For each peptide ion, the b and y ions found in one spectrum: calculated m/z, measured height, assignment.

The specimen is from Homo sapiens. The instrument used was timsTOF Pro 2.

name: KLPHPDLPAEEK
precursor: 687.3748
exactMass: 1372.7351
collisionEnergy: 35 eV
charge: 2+
476.298; 73% (b4) / 573.288; 100% (y5) / 686.372; 68% (y6) / 688.378; 56% (b6) / 898.452; 40% (y8) / 1132.563; 37% (y10)

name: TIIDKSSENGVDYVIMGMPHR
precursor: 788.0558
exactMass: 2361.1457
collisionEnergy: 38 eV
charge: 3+
421.212; 100% (y7²⁺) / 443.250; 67% (b4) / 470.746; 78% (y8²⁺) / 523.262; 82% (b10²⁺) / 552.278; 49% (y9²⁺) / 597.293; 74% (y5) / 630.309; 57% (b12²⁺) / 711.841; 72% (b13²⁺) /
728.333; 59% (y6) / 841.417; 41% (y7) / 874.452; 39% (b8) / 940.486; 65% (y8) / 1103.549; 75% (y9) / 1144.584; 63% (b11) / 1218.576; 5% (y10) / 1374.666; 51% (y12)

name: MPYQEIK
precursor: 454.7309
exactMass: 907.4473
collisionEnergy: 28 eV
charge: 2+
260.197; 55% (y2) / 389.239; 45% (y3) / 517.298; 22% (y4) / 520.222; 26% (b4) / 649.265; 39% (b5) / 680.361; 100% (y5) / 777.414; 90% (y6)

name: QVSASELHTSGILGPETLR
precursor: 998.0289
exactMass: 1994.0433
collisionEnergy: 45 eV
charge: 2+
602.278; 91% (b6) / 615.346; 50% (y5) / 672.367; 70% (y6) / 785.452; 97% (y7) / 852.421; 97% (b8) / 898.536; 70% (y8) / 1040.501; 56% (b10) / 1042.589; 66% (y10) /
1097.522; 100% (b11) / 1143.637; 67% (y11) / 1210.606; 51% (b12) / 1280.696; 77% (y12) / 1323.690; 27% (b13)

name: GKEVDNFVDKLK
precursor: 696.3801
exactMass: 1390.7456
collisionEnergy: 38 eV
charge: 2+
315.166; 100% (b3) / 388.292; 84% (y3) / 414.235; 85% (b4) / 503.319; 73% (y4) / 529.262; 74% (b5) / 602.387; 39% (y5) / 749.456; 99% (y6) / 790.373; 42% (b7) /
863.499; 71% (y7) / 889.441; 38% (b8) / 978.525; 72% (y8) / 1004.468; 86% (b9) / 1077.594; 67% (y9) / 1132.563; 69% (b10) / 1206.636; 72% (y10) / 1245.647; 23% (b11)

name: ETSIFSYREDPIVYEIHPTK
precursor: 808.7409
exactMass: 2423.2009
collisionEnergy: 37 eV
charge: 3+
318.130; 89% (b3) / 724.399; 29% (y6) / 828.377; 19% (b7) / 887.462; 54% (y7) / 986.531; 29% (y8) / 997.505; 58% (y16²⁺) / 1097.563; 43% (y18²⁺) / 1139.555; 100% (b19²⁺) /
1148.086; 60% (y19²⁺) / 1196.667; 52% (y10)

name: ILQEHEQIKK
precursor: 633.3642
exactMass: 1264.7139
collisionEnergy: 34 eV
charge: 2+
484.277; 75% (b4) / 516.350; 100% (y4) / 645.393; 100% (y5) / 750.378; 62% (b6) / 782.452; 70% (y6) / 878.437; 76% (b7) / 911.495; 94% (y7) / 991.521; 64% (b8) /
1039.553; 76% (y8) / 1119.616; 75% (b9)

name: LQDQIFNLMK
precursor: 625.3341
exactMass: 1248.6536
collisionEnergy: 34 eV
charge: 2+
242.150; 100% (b2) / 357.177; 49% (b3) / 391.237; 82% (y3) / 505.280; 27% (y4) / 652.349; 67% (y5) / 765.433; 36% (y6) / 893.491; 25% (y7) / 972.515; 66% (b8) /
1008.518; 71% (y8) / 1136.577; 73% (y9)

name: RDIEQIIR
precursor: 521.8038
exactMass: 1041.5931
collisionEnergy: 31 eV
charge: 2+
401.287; 66% (y3) / 514.262; 48% (b4) / 529.346; 44% (y4) / 642.321; 100% (b5) / 658.388; 42% (y5) / 755.405; 42% (b6) / 771.472; 44% (y6) / 868.489; 69% (b7) /
886.499; 53% (y7)

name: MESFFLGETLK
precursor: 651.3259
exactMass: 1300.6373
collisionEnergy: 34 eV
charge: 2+
348.122; 56% (b3) / 361.245; 100% (y3) / 490.287; 67% (y4) / 495.191; 84% (b4) / 547.309; 59% (y5) / 642.259; 71% (b5) / 660.393; 57% (y6) / 807.461; 49% (y7) /
954.529; 49% (y8) / 1041.562; 47% (y9) / 1155.539; 25% (b10) / 1170.604; 49% (y10)

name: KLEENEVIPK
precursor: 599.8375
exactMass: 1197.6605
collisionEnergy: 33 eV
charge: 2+
244.166; 100% (y2) / 371.229; 77% (b3) / 456.318; 80% (y4) / 614.314; 32% (b5) / 699.404; 36% (y6) / 743.357; 66% (b6) / 828.446; 57% (y7) / 842.425; 41% (b7) /
955.509; 70% (b8) / 957.489; 73% (y8) / 1070.573; 59% (y9)

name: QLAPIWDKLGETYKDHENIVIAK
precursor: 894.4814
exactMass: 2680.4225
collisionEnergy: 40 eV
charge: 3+
313.187; 54% (b3) / 786.472; 36% (y7) / 822.443; 90% (b14²⁺) / 824.430; 53% (b7) / 865.460; 51% (y15²⁺) / 1080.060; 88% (y18²⁺) / 1176.105; 52% (b20²⁺) / 1185.129; 48% (y20²⁺) /
1220.647; 100% (y21²⁺)

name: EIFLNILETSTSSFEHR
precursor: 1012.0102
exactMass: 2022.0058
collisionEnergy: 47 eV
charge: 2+
390.202; 88% (b3) / 730.413; 61% (b6) / 1073.588; 91% (b9) / 1180.523; 56% (y10) / 1293.607; 56% (y11) / 1406.691; 55% (y12) / 1520.734; 100% (y13)